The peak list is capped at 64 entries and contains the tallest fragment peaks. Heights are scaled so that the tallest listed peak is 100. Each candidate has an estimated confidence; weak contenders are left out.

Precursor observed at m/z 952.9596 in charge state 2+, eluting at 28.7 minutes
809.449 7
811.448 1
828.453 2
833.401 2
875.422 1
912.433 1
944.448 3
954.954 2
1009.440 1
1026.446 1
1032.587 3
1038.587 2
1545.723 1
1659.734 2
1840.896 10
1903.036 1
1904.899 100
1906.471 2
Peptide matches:
1. VGM[Oxidation]VETNSQDRPVDDVK	60%
2. anything else	40%
Annotation:
828.453 y7
944.448 prec-17(2+)
1659.734 b15
1904.899 prec

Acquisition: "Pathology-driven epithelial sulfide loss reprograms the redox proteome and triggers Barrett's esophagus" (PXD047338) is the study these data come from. Biological source: Homo sapiens. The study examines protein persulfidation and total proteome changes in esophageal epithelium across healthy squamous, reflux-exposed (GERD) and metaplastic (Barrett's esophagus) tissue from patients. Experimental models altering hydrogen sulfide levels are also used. Experimental condition: material: esophageal biopsy. Digestion: trypsin. Analysis was carried out on timsTOF Pro 2.